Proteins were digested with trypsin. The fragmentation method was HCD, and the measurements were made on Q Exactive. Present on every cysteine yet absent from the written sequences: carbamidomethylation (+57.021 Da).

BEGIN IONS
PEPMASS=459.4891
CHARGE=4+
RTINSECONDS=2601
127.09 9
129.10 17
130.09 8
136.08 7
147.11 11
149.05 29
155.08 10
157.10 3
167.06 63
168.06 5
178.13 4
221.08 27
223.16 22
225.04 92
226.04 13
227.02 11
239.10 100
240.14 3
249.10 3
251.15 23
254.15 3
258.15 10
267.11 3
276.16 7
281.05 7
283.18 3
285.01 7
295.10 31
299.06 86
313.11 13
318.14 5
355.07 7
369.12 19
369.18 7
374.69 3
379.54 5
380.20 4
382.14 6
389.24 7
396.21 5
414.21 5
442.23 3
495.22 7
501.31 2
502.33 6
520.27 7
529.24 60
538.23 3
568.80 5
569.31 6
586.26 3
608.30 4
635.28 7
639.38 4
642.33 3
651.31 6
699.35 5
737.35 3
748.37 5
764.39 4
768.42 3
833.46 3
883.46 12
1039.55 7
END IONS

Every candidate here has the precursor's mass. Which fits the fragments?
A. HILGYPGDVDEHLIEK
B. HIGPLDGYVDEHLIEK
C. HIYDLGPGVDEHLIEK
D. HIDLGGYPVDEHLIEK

Pick C, HIYDLGPGVDEHLIEK. In terms of matched b and y ions, the counts are 9 for A, 10 for B, 17 for C and 10 for D.

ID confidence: confident
Labelled peaks: y1 at 147.11, y2 at 276.16, y3 at 389.24, y4 at 502.33, y5 at 639.38, y6 at 768.42, y7 at 883.46, y7(2+) at 442.23, y9 at 1039.55, y9(2+) at 520.27, y10(2+) at 568.80, y10(3+) at 379.54, b2 at 251.15, b3 at 414.21, b4 at 529.24, b5 at 642.33, b6 at 699.35, y1-H2O at 129.10, y1-NH3 at 130.09, y2-H2O at 258.15, b3-H2O at 396.21, a2 at 223.16, PGV internal at 254.15, PGVD internal at 369.18, EHL internal at 380.20, DEH internal at 382.14, DEHL internal at 495.22, PGVDEH internal at 635.28, Imm-Y at 136.08, y10(2+) 13C at 569.31